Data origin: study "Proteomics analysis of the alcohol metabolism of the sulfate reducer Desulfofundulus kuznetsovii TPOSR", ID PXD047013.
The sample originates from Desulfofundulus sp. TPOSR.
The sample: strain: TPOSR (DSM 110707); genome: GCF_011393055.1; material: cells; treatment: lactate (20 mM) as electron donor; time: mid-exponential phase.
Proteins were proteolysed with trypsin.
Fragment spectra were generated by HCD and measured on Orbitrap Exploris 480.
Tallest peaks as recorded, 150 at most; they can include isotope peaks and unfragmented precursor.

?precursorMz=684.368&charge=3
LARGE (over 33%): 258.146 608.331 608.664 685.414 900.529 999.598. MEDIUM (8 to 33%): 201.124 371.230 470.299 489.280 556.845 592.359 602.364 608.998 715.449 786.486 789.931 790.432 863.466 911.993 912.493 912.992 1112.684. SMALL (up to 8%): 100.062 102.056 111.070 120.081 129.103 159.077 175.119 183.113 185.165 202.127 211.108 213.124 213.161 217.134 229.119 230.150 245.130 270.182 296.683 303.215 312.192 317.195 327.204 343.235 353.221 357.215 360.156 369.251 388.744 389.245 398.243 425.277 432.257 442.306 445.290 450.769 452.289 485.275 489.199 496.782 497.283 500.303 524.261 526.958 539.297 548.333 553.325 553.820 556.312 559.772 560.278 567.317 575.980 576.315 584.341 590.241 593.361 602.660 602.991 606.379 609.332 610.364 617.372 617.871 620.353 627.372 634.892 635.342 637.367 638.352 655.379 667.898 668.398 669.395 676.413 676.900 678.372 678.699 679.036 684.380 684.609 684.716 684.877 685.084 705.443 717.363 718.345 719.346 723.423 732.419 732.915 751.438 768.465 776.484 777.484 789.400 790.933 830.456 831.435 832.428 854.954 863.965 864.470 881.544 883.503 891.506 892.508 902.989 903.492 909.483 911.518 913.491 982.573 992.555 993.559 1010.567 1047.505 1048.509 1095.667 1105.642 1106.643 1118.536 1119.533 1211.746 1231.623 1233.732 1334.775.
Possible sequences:
  EVPFDETKITDAIFKAAR: very high
Mods: none; Molecular formula: C93H147N23O29; Explained intensity: 37%; Bond coverage: 15 of 17; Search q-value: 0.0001; Observed mass: 2050.082 Da
Fragment matches:
- 102.056: a1
- 120.081: immonium F
- 175.119: y1
- 201.124: a2
- 202.127: a2 M+1
- 211.108: b2-H2O
- 229.119: b2
- 296.683: y5++
- 317.195: y3
- 343.235: int TKI
- 360.156: int PFD
- 388.744: y7++
- 389.245: y7++ M+1
- 445.290: y4
- 489.199: int PFDE
- 496.782: y9++
- 497.283: y9++ M+1
- 553.325: y10++
- 575.980: y15+++
- 576.315: y15+++ M+1
- 592.359: y5
- 593.361: y5 M+1
- 608.331: y16+++
- 608.664: y16+++ M+1
- 608.998: y16+++ M+2
- 609.332: y16+++ M+3
- 617.372: y11++
- 617.871: y11++ M+1
- 667.898: y12++
- 668.398: y12++ M+1
- 678.699: parent-NH3+++
- 679.036: parent-NH3+++ M+1
- 705.443: y6
- 718.345: int PFDETK
- 719.346: int PFDETK M+1
- 732.419: y13++
- 732.915: y13++ M+1
- 776.484: y7
- 777.484: y7 M+1
- 789.931: y14++
- 790.432: y14++ M+1
- 790.933: y14++ M+2
- 854.954: y15-NH3++
- 863.466: y15++
- 863.965: y15++ M+1
- 864.470: y15++ M+2
- 891.506: y8
- 892.508: y8 M+1
- 902.989: y16-H2O++
- 903.492: y16-H2O++ M+1
- 911.993: y16++
- 912.493: y16++ M+1
- 912.992: y16++ M+2
- 913.491: y16++ M+3
- 992.555: y9
- 993.559: y9 M+1
- 1105.642: y10
- 1106.643: y10 M+1
- 1233.732: y11
- 1334.775: y12